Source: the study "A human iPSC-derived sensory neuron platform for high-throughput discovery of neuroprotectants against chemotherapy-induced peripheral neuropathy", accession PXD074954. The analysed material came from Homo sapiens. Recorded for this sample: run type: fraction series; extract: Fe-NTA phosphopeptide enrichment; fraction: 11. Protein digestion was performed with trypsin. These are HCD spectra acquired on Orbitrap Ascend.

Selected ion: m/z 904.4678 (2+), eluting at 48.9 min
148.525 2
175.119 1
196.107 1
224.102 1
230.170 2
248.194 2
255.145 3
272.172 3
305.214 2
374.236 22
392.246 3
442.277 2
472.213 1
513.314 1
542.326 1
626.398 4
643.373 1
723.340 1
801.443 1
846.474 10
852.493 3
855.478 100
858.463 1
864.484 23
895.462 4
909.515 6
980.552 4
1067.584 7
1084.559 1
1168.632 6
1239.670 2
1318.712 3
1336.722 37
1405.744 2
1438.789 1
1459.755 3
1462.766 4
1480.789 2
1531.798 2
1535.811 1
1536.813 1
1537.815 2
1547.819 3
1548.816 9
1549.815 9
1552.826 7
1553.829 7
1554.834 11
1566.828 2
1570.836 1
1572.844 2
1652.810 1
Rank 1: (tmtpro)-S(ph)PATSAGPELAGLPR
Probability correct: 99%
Next best: nothing close
Modifications: a TMTpro tag on the N-terminus and phosphorylation on S1; Elemental formula: C69[13C]7H128N19[15N]2O27P; Theoretical neutral mass: 1806.9202 Da; Bond coverage: 12 of 14; Protein: RNA-binding protein MEX3A (MEX3A, A1L020); Location: 428-442; Organism: Homo sapiens; Precursor neutral mass: 1806.921 Da; Stretches of unproven order: P8-E9, G12-L13
Fragment ions:
- 175.12: y1+
- 255.15: y2-NH3+
- 272.17: y2+
- 305.21: intact tag
- 442.28: y4+
- 472.21: b1+
- 513.31: y5+
- 542.33: b3-H3PO4+
- 626.40: y6+
- 643.37: b4-H3PO4+
- 723.34: b4-H2O+
- 801.44: b6-H3PO4+
- 852.49: y8+
- 855.48: parent-H3PO4++
- 858.46: b7-H3PO4+
- 895.46: parent-H2O++
- 909.52: y9+
- 980.55: y10+
- 1067.58: y11+
- 1084.56: b9-H3PO4+
- 1168.63: y12+
- 1239.67: y13+
- 1318.71: y14-H2O+
- 1336.72: y14+
- 1438.79: b13-H3PO4+